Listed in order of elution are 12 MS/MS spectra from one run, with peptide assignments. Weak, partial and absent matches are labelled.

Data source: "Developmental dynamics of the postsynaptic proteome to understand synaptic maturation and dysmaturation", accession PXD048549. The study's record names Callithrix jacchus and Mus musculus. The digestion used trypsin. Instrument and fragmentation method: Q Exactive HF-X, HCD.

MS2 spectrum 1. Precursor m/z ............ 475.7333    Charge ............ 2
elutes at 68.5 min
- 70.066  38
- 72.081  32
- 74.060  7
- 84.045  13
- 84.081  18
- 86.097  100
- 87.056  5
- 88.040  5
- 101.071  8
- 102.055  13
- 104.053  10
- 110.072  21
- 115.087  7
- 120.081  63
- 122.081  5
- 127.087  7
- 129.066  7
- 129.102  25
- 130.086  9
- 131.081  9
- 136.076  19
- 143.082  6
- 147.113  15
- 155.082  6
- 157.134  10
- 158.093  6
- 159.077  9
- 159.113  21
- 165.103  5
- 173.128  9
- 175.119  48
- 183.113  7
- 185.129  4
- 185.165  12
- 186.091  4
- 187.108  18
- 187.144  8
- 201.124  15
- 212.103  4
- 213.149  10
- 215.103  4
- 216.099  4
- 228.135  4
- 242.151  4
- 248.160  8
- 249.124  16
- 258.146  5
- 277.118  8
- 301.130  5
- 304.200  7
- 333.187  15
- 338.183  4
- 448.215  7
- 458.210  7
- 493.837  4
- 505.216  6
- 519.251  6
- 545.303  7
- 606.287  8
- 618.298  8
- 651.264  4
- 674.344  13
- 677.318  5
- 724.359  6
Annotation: y1 +R = 175.12, y4 +IQE = 545.30, y5 +E = 674.34, b2 +FE = 277.12, b4 +EI = 519.25, y1-NH3 = 158.09, a2 = 249.12, immonium E-H2O = 84.05, immonium L/I = 86.10, immonium Q = 101.07, immonium E = 102.06, immonium F = 120.08
Candidate peptides:
1. FEEIQER 90%

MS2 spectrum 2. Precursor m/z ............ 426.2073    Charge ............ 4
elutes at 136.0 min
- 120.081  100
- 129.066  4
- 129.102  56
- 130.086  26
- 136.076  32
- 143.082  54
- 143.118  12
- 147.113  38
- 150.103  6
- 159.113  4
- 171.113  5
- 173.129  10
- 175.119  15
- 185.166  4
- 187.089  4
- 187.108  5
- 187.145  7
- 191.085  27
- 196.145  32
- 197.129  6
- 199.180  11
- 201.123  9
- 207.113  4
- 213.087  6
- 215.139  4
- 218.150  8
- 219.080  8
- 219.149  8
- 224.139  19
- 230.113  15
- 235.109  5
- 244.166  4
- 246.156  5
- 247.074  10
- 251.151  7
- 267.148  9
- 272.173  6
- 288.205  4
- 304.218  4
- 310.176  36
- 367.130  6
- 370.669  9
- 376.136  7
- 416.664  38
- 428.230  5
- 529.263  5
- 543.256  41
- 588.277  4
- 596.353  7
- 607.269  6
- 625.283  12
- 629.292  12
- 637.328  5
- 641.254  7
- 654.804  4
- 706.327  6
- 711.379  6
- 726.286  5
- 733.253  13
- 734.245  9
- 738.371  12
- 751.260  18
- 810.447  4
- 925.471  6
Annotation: y1 +K = 147.11, y11^2 = 654.80, y1-H2O = 129.10, y1-NH3 = 130.09, a2 = 219.15, immonium F = 120.08
Candidate peptides:
1. VFFSDKGPHHLC(+58.01)EK 60%

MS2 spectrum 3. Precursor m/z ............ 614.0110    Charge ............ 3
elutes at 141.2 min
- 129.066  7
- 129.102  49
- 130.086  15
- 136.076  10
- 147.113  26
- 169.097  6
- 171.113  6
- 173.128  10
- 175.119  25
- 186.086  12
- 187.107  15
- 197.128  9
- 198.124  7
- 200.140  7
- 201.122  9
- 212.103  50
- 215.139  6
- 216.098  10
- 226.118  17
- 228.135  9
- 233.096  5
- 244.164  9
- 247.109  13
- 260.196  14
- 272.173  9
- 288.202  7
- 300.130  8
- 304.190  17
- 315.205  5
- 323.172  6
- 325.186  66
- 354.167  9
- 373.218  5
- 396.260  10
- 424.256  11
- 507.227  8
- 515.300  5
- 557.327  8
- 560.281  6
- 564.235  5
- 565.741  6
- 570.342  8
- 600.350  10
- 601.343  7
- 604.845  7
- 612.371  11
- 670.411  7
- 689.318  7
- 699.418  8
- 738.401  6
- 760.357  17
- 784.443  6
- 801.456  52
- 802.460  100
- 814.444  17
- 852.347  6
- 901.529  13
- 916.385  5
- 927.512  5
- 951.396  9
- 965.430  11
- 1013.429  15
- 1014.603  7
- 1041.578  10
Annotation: y1 +K = 147.11, y2 +P = 244.16, y6 = 612.37, b5 = 557.33, b6 +I = 670.41, b7 +N = 784.44, y1-H2O = 129.10, y1-NH3 = 130.09
Candidate peptides:
1. KTEVVINSQQTPVATPK 90%

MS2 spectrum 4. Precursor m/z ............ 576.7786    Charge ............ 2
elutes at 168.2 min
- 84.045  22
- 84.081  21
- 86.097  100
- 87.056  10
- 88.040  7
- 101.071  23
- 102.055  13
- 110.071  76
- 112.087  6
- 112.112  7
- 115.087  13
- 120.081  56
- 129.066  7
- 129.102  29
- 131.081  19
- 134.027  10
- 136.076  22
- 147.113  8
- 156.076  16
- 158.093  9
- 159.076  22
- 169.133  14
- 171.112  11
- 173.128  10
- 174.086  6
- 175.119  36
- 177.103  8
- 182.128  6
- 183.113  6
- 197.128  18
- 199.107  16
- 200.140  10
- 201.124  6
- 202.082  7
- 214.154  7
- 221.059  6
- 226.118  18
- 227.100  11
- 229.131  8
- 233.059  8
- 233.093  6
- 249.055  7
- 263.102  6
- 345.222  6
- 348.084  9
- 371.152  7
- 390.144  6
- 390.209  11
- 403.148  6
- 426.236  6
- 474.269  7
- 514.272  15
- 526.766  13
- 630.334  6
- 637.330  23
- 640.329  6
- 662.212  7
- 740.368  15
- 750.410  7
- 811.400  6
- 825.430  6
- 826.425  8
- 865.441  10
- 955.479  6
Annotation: y1 +R = 175.12, y3 +AV = 345.22, y4 +E = 474.27, y5 +Y = 637.33, y6 +I = 750.41, y7 +D = 865.44, b2 +SA = 159.08, b4 +ED = 403.15, y1-NH3 = 158.09, a2 = 131.08, immonium E-H2O = 84.05, immonium L/I = 86.10, immonium D = 88.04, immonium E = 102.06, immonium R-NH3 = 112.09, immonium Y = 136.08
Candidate peptides:
1. SAEDIYEAVR 99%

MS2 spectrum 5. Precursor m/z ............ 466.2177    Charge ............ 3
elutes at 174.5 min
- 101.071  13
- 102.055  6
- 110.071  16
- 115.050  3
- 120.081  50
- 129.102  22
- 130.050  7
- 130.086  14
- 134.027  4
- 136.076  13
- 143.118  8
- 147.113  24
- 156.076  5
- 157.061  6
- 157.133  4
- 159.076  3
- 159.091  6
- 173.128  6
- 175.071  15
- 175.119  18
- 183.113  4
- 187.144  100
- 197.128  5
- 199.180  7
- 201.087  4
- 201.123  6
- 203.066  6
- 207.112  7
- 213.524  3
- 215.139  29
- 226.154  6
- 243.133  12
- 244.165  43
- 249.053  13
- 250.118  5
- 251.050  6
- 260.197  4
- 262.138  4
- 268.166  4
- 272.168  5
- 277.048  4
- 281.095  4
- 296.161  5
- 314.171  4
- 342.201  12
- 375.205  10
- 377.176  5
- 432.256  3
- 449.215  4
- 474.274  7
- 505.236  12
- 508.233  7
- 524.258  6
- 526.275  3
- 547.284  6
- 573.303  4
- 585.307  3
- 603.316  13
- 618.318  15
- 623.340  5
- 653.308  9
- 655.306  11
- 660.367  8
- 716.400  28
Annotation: y1 +K = 147.11, y2 +L = 260.20, y5 +SEF = 623.34, y9^2 = 524.26, b2 +DS = 203.07, y1-H2O = 129.10, y1-NH3 = 130.09, a2 = 175.07, immonium E = 102.06, immonium H = 110.07, immonium F = 120.08
Candidate peptides:
1. DSFSEAHSEFLK 90%
Apparently also in the isolation window: TLIEVMPK (2+), giving b2 = 215.14, y2 = 244.17, y3 = 375.21, y4 = 474.27, y5 = 603.32, y6 = 716.40

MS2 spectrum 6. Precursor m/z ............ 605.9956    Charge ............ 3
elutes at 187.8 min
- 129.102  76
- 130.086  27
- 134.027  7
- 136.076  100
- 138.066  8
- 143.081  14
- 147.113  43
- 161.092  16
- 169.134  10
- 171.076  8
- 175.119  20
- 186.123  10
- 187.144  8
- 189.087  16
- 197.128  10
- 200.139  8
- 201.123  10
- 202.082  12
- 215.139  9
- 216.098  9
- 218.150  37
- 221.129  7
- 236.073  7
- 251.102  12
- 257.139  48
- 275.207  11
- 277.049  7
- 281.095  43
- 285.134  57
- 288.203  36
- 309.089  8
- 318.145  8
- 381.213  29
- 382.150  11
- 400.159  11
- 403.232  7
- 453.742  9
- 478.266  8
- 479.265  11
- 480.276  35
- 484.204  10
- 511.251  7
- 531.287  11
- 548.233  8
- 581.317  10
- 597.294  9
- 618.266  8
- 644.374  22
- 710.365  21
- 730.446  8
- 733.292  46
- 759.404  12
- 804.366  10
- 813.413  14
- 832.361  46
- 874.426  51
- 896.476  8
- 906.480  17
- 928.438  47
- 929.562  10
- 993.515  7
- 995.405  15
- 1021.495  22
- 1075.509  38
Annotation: y1 +R = 175.12, y4 +PHA = 480.28, y5 +T = 581.32, y6 +E = 710.37, y8 +PV = 906.48, y8^2 = 453.74, y9 +S = 993.52, b6 = 597.29
Candidate peptides:
1. NPNSAILLSPVETPHAR 90%
Apparently also in the isolation window: HFDFADVYAK (2+), giving y1 = 147.11, y2 = 218.15, b2 = 285.13, y3 = 381.21, b3 = 400.16, b5 = 618.27, b6 = 733.29, y7 = 813.41, b7 = 832.36, y8 = 928.44, y9 = 1075.51

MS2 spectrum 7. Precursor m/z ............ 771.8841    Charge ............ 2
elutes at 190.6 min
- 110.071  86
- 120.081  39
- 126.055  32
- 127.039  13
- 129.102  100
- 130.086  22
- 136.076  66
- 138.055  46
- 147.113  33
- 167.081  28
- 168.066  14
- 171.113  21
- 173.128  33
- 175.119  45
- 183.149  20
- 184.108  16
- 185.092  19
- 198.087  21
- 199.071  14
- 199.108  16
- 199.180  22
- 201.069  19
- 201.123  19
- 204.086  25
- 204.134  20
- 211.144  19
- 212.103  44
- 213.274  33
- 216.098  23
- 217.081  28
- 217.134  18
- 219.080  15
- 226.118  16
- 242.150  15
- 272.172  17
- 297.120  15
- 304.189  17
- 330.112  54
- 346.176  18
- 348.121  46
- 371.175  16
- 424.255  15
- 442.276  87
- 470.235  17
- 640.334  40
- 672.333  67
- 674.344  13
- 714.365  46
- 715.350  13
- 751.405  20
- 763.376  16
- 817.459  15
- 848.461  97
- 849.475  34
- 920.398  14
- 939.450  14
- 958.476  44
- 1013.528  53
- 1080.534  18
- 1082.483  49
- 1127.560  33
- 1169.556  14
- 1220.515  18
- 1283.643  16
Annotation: y1 +R = 175.12, y6 = 674.34, y9 +PEI = 1013.53, y10 +N = 1127.56, y12 +GV = 1283.64, prec-NH3^2 = 763.38
Candidate peptides:
1. QMGVNPEIEGEIAR 90%

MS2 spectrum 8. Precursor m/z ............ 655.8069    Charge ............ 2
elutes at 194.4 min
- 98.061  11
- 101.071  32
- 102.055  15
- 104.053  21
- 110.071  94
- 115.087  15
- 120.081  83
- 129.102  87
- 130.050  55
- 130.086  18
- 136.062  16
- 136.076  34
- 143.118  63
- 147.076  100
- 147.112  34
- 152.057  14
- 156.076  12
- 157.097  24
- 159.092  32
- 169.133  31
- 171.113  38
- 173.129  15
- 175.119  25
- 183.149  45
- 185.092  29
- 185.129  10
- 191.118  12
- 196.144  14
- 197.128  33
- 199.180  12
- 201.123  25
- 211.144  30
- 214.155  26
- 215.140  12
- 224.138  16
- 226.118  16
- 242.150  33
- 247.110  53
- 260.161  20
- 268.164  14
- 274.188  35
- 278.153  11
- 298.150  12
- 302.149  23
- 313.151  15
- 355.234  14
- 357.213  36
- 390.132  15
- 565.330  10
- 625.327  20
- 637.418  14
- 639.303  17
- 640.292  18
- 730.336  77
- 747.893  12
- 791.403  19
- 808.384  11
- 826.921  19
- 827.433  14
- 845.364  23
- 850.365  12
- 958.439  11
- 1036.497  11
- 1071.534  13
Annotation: y1 +K = 147.11, y8 = 808.38, y10 +DL = 1036.50, b3 +C(+58.01)ID = 390.13, y1-H2O = 129.10, y1-NH3 = 130.09, a2 = 247.11, immonium M = 104.05
Candidate peptides:
1. C(+58.01)IDLSASAMDVK 90%

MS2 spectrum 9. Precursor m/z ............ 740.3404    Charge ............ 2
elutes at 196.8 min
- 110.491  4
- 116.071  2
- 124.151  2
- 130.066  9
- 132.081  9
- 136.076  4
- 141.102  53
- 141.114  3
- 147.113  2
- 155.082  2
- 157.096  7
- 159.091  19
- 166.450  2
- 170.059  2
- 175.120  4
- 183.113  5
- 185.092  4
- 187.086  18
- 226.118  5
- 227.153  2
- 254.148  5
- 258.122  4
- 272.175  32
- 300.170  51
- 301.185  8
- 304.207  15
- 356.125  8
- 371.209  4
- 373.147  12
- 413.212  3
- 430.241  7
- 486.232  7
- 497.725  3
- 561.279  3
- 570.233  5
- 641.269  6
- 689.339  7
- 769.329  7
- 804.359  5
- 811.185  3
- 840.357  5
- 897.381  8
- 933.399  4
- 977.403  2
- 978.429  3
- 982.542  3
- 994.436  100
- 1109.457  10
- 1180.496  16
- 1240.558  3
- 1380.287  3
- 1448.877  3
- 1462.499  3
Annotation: y1 +R = 175.12, y4 +C(+58.01)FS = 570.23, y5 +A = 641.27, y6 +Q = 769.33, y7 +A = 840.36, y8 +G = 897.38, y9 +P = 994.44, y9^2 = 497.73, y10 +D = 1109.46, y11 +A = 1180.50, b2 +LW = 300.17, b3 +A = 371.21, b4 +D = 486.23, y9-NH3 = 977.40, a2 = 272.18, int(PG) = 155.08, int(PGA) = 226.12, int(WA) = 258.12, int(WAD) = 373.15, immonium W = 159.09
Candidate peptides:
1. LWADPGAQAC(+58.01)FSR 98%

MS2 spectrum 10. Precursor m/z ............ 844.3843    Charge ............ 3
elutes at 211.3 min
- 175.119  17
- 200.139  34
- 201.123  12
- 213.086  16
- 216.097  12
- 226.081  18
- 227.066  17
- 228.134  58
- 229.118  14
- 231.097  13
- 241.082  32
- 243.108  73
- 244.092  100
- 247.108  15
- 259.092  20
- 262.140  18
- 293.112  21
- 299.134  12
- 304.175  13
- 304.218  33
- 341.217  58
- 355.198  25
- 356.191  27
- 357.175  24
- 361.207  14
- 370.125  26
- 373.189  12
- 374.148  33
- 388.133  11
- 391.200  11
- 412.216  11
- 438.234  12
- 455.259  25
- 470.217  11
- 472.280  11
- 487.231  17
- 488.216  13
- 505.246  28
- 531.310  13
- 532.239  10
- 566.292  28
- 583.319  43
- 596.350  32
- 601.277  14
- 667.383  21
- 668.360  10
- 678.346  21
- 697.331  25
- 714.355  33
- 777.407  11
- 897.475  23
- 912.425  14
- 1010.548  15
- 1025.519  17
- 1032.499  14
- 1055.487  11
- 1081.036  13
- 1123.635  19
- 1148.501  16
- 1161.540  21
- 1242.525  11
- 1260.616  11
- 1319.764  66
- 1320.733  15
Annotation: y2 +DK = 262.14, y3 +V = 361.21, y5 +AV = 531.31, y6 +M(+15.99) = 678.35, y7 +V = 777.41, y9 +DY = 1055.49, b2 +EE = 259.09, b3 +E = 388.13, b2-H2O = 241.08, b3-H2O = 370.13, a2 = 231.10
Candidate peptides:
1. EEEYEPEKIEAEDYVM(+15.99)AVVDK 90%

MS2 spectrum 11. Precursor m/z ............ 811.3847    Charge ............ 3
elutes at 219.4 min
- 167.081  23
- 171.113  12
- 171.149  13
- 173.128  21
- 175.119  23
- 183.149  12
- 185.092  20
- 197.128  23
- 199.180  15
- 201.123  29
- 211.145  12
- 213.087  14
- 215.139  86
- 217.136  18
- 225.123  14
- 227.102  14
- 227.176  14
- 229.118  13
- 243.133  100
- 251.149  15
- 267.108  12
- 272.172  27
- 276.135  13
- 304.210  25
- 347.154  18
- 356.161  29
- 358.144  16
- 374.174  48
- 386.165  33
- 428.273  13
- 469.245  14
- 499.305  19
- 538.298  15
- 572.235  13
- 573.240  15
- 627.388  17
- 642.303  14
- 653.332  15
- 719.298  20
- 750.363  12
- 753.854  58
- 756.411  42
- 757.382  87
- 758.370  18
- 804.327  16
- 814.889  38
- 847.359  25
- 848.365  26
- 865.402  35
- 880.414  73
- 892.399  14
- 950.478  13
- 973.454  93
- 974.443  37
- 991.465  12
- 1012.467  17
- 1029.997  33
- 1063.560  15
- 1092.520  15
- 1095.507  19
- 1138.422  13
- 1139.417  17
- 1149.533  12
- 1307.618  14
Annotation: y1 +R = 175.12, y2 +P = 272.17, y3 +R = 428.27, y6 +AQE = 756.41, y13^2 = 757.38, y14^2 +D = 814.89, y15^2 +M = 880.41, y16^2 +W = 973.45, y17^2 +L = 1030.00, y18^2 +M = 1095.51, b2 +EL = 243.13, b3 +M = 374.17, b2-H2O = 225.12, b3-H2O = 356.16, b4-H2O = 469.25, a2 = 215.14, int(DGVN) = 386.17
Candidate peptides:
1. ELMLWMDGVNLQMDAQERPR 90%

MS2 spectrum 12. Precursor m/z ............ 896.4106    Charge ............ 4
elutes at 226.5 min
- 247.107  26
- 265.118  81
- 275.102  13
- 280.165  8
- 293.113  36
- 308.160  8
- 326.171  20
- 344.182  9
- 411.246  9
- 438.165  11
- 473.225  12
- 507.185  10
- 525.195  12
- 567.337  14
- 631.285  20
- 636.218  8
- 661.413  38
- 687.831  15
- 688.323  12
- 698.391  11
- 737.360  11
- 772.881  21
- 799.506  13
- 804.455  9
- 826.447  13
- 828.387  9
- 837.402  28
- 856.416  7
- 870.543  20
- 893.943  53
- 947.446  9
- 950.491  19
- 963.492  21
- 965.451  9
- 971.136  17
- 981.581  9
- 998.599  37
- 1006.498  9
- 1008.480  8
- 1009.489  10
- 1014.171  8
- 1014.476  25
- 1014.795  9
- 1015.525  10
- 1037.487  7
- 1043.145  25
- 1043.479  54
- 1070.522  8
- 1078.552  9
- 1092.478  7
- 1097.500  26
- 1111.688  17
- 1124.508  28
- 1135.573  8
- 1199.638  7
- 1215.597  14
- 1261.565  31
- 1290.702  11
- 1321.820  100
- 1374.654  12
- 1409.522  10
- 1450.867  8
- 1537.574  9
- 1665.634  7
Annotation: y3 +VHR = 411.25, y5 +GV = 567.34, y7 +QM = 826.45, y8 +H = 963.49, y9 +C(+58.01) = 1124.51, y10 +H = 1261.57, y10^2 = 631.29, y11 +L = 1374.65, y11^2 = 687.83, y12^2 +V = 737.36, y13^2 +A = 772.88, y14^2 +E = 837.40, y15^2 +L = 893.94, y16^2 +I = 950.49, y18^2 +QQ = 1078.55, y20^2 +C(+58.01)I = 1215.60, y21^3 +H = 856.42, y24^3 +DAS = 947.45, y25^3 +A = 971.14, y27^3 +SE = 1043.15, y28^3 +Y = 1097.50, b2 +EY = 293.11, y14-H2O^2 = 828.39, b2-H2O = 275.10, b3-H2O = 438.17, b4-H2O = 525.20, b12-H2O = 1409.52, b13-H2O = 1537.57, b14-H2O = 1665.63, a2 = 265.12, y27^3 13C = 1043.48
Candidate peptides:
1. EYYSEADASHC(+58.01)IQQILEAVLHC(+58.01)HQMGVVHR 99%